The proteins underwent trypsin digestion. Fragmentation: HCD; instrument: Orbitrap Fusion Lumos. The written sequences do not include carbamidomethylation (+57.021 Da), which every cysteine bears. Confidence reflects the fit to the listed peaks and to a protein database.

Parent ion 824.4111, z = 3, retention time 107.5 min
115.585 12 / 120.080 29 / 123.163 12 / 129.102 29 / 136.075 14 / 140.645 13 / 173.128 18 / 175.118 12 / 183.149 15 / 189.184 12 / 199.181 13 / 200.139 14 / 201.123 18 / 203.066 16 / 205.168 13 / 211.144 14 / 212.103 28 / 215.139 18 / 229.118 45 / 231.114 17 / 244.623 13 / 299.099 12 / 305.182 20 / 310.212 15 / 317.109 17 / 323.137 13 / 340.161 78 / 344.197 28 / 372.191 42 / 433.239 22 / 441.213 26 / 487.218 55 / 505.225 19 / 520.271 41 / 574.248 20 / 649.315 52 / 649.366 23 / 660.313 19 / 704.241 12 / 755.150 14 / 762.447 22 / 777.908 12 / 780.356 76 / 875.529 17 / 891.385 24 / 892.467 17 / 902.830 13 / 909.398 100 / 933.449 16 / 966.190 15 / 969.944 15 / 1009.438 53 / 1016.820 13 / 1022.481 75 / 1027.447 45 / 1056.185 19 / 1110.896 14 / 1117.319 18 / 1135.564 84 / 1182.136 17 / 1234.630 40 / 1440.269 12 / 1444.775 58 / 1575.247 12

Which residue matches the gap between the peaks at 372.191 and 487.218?
Difference 115.027, in line with aspartate (D) (residue mass 115.027).

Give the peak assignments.
305.182 -> y3 | 433.239 -> y5 | 520.271 -> y6 | 649.315 -> y7 | 780.356 -> y8 | 909.398 -> y9 | 1022.481 -> y10 | 1135.564 -> y11 | 1234.630 -> y12 | 1444.775 -> y14 | 892.467 -> y17(2+) | 372.191 -> b3 | 487.218 -> b4 | 574.248 -> b5 | 1027.447 -> b9 | 129.102 -> y1-H2O | 200.139 -> y2-H2O | 201.123 -> y2-NH3 | 891.385 -> y9-H2O | 777.908 -> y15-H2O(2+) | 1009.438 -> b9-H2O | 231.114 -> a2 | 344.197 -> a3 | 183.149 -> PL-CO internal | 203.066 -> DS internal | 211.144 -> PL internal | 212.103 -> NP internal | 229.118 -> ID internal | 299.099 -> DSN-H2O internal | 310.212 -> PLV internal | 317.109 -> DSN internal | 340.161 -> PNQ internal | 649.366 -> PNQPLV internal | 120.080 -> imm F

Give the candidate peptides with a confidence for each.
* (pyro)-QFIDSNPNQPLVILEMESGASAK (0.99)

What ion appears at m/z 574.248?
The ion at m/z 574.248 is b5, corresponding to the first 5 residues (QFIDS), charge 1+.

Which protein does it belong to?
Alanine--tRNA ligase, cytoplasmic (AARS1, P49588), residues 847 to 869.

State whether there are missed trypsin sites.
Missed sites: 0.

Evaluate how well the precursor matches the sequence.
By calculation the m/z is 824.4089, which means an error of +2.6 ppm.